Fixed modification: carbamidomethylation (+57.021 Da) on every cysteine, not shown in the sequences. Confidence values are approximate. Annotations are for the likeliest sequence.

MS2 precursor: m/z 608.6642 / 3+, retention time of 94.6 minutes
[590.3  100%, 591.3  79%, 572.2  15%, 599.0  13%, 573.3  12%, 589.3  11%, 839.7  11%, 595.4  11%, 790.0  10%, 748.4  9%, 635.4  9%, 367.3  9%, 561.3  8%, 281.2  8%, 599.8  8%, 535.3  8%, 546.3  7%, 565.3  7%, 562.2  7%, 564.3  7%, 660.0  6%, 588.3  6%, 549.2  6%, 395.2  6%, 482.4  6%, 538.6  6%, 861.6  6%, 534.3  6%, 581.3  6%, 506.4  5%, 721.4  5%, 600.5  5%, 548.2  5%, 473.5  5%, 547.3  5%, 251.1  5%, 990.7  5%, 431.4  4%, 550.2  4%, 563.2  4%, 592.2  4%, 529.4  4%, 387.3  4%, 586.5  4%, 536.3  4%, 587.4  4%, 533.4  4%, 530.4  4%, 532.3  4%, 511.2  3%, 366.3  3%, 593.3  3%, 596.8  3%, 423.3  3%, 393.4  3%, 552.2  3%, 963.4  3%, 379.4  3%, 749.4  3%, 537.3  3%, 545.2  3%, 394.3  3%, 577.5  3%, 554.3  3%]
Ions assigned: 839.7 b14++ or y14-H2O++; 595.4 b10++; 790.0 b13++; 748.4 y6; 635.4 y5; 861.6 y7; 506.4 y4; 721.4 b6; 990.7 y8; 431.4 y7++; 963.4 b8; 749.4 y6 13C
ID: KEYGNEIELIEFIVK, probability 0.99
Modified residues: none; Intensity explained: 15%; Species: Borreliella burgdorferi; Order not shown by the fragments: K1-E6, F12-I13, V14-K15

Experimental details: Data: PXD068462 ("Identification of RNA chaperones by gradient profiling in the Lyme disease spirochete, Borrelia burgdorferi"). The sample analysed here came from Borreliella burgdorferi. Gradient profiling of Borrelia burgdorferi lysate on a glycerol gradient to find RNA-binding proteins that co-sediment with small RNAs and nascent mRNAs. Proteins in each gradient fraction of one lysate were identified by label-free LC-MS/MS; candidate proteins were then tested for RNA chaperone activity in vitro. Sample details: run type: fraction series; strain: B31-5A4; material: cell lysate; medium: BSK-II medium; extract: glycerol gradient 10-40% fraction; fraction: fraction 5. Digestion of the proteins employed trypsin. Measured on LTQ Orbitrap Velos (CID). Expect fragment mass errors of up to 0.5 m/z.